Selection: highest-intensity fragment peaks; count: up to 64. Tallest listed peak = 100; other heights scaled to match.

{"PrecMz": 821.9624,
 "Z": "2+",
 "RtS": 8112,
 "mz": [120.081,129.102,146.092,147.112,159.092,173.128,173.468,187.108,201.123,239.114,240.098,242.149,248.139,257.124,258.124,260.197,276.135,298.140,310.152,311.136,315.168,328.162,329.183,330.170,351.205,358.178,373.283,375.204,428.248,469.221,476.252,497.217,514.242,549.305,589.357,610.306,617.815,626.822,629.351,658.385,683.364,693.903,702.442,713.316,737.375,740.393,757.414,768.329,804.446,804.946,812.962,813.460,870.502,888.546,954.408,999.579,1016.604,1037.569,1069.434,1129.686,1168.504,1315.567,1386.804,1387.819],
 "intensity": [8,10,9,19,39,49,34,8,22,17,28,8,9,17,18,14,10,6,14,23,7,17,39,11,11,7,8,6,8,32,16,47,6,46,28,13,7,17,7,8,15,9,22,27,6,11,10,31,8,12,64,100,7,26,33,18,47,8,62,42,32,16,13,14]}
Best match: QQAWIQK[Carboxymethyl]ISELIK [0.75]
Peak identities:
813.460,parent-NH3^2
812.962,parent-H2O^2
173.128,int IS-CO
1016.604,y8
497.217,b4-NH3
1129.686,y9
159.092,imm W
589.357,y5
240.098,b2-NH3
888.546,y7
311.136,b3-NH3
201.123,int IS
702.442,y6
147.112,y1
999.579,y8-NH3
258.124,int AW
239.114,b2-H2O
626.822,b10-H2O^2
257.124,b2
328.162,b3
683.364,b11-H2O^2
260.197,y2
310.152,b3-H2O
1386.804,y11
610.306,b5-NH3
740.393,b12-NH3^2
129.102,y1-H2O
693.903,y11^2
242.149,int IQ
373.283,y3
658.385,y10^2
315.168,int QK[Carboxymethyl]
514.242,b4
737.375,b6-H2O

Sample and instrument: Sample species: Homo sapiens. Recorded for this sample: material: immortalized podocytes, streptavidin pulldown; treatment: BioID bait Rac1; genotype: nucleotide-free mutant. Protease for the digest: trypsin. Acquisition instrument: Orbitrap Fusion.